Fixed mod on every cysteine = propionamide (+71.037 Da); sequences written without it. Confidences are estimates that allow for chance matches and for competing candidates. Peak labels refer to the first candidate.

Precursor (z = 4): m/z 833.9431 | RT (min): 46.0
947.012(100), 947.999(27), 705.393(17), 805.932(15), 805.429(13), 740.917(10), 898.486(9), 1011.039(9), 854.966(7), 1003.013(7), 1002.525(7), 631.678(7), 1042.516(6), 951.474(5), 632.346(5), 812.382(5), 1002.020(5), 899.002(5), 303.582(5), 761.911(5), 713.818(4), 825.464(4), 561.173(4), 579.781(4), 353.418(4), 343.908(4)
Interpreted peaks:
* 705.393 = y13^2
* 740.917 = y14^2 +A
* 805.429 = y15^2 +E
* 854.966 = y16^2 +V
* 898.486 = y17^2 +S
* 947.012 = y18^2 +P
* 631.678 = y18^3
* 1011.039 = y19^2 +Q
* 1002.020 = y19-H2O^2
* 1002.525 = y19-NH3^2
* 805.932 = y15^2+i
Candidate: ILSAQAQLSGQGSAQPSVEAPATPRPTATQLTR - 60%

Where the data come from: organism=Bos taurus. Sample conditions: strain: German Holstein; material: kidney cortex and medulla; medium: total mixed ration, 15% crude protein. Digestion of the proteins employed trypsin. Instrument: Q Exactive HF.